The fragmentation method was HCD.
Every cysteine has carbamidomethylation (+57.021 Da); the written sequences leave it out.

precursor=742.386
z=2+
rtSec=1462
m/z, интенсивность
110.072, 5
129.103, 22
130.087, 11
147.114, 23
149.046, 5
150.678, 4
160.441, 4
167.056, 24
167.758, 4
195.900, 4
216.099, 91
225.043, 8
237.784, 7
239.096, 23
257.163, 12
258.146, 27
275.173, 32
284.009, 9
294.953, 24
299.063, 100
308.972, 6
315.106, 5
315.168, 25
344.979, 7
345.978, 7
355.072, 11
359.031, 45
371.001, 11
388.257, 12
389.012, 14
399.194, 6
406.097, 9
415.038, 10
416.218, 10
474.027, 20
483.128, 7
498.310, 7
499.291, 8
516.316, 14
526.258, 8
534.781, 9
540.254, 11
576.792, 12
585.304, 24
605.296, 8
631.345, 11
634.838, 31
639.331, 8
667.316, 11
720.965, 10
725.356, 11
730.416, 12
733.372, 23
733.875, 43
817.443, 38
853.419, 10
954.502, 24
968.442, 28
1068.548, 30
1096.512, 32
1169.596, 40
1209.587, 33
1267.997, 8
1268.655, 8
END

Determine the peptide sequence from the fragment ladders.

The neutral mass calculated from the precursor m/z 742.386 and charge 2+ is 1482.757 Da.

For the y series, read from the C-terminus and start from water plus a proton (19.018):
y1 147.114: +128.096 = K
y2 275.173: +128.059 = Q
y3 388.257: +113.084 = L/I
y4 516.316: +128.059 = Q
y5 631.345: +115.029 = D
y6 730.416: +99.071 = V
y7 817.443: +87.027 = S
y8 954.502: +137.059 = H
y9 1068.548: +114.046 = N
y10 1169.596: +101.048 = T
y11 1268.655: +99.059 = V
What remains between the final y ion and the whole peptide (MH+)? 215.11 = a gap consistent with K + S, or N + T, or Q + S

With a proton (1.007) as the starting point, the b ladder from the N-terminus reads:
b2 216.099: +215.092 = a gap consistent with N + T, or Q + S
b3 315.168: +99.069 = V
b4 416.218: +101.050 = T
b6 667.316: +251.098 = a gap consistent with H + N
b8 853.419: +186.103 = a gap consistent with S + V
b9 968.442: +115.023 = D
b10 1096.512: +128.070 = Q
b11 1209.587: +113.075 = L/I
Remainder from the last b ion to MH+ minus water: 256.17 = a gap consistent with K + Q

Partial sequence: {215.092}VTNHSVDQLQK. L is written for L/I.

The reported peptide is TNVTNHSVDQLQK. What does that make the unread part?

TN accounts for the 215.092 gap (calc. 215.091).
Its calculated mass is 1482.743 Da, and the precursor gives 1482.757.

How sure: 0.99
Ion assignments: imm H (110.07); y1-H2O+ (129.10); y1-NH3+ (130.09); y1+ (147.11); b2+ (216.10); y2-H2O+ (257.16); y2-NH3+ (258.15); y2+ (275.17); b3+ (315.17); y3+ (388.26); b4-NH3+ (399.19); b4+ (416.22); y4-NH3+ (499.29); y4+ (516.32); y9-NH3++ (526.26); y9++ (534.78); y10-NH3++ (576.79); y10++ (585.30); b11++ (605.30); y5+ (631.35); y11++ (634.84); b6+ (667.32); y6+ (730.42); prec-H2O++ (733.37); prec-NH3++ (733.88); y7+ (817.44); b8+ (853.42); y8+ (954.50); b9+ (968.44); y9+ (1068.55); b10+ (1096.51); y10+ (1169.60); b11+ (1209.59); y11+ (1268.66)